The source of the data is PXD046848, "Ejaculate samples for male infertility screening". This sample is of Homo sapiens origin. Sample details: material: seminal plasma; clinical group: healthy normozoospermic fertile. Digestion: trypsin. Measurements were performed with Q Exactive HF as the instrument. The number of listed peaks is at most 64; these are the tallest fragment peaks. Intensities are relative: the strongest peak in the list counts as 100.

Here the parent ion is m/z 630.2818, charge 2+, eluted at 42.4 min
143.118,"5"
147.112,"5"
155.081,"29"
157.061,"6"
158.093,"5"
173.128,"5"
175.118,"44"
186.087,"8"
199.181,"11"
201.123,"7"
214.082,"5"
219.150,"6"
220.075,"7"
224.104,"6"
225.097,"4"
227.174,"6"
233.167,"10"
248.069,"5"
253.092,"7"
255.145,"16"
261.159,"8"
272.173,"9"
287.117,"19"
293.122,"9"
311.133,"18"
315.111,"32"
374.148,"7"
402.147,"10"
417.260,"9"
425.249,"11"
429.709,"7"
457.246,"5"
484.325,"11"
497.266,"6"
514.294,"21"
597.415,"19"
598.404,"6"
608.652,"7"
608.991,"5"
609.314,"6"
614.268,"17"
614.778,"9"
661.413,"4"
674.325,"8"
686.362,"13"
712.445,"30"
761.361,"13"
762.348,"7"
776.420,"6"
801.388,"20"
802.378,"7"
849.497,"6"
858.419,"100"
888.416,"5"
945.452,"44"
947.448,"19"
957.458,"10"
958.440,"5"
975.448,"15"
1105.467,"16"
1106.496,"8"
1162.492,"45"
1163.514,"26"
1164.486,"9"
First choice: PGC[+57.0215]SPSC[+57.0215]PLER (0.99)
Molecular formula: C50H82N16O18S2
Calculated monoisotopic mass: 1258.5434 Da
Error: +4.4 ppm
Share of listed intensity explained: 49%
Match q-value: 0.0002
Protein match: Prostatic acid phosphatase (ACP3, P15309)
Protein's organism: Homo sapiens
Specificity: one end was not made by the enzyme
Residues whose order the peaks leave open: P8-E10
Peaks accounted for: 858.419 y7+, 1162.492 y10+, 945.452 y8+, 175.118 y1+, 315.111 b3+, 155.081 b2+, 514.294 y4+, 287.117 a3+, 1105.467 y9+, 761.361 y6+, 402.147 b4+, 674.325 y5+, 374.148 a4+, 429.709 y7++, 220.075 internal C[+57.0215]S-CO, 497.266 y4-NH3+, 158.093 y1-NH3+, 248.069 internal C[+57.0215]S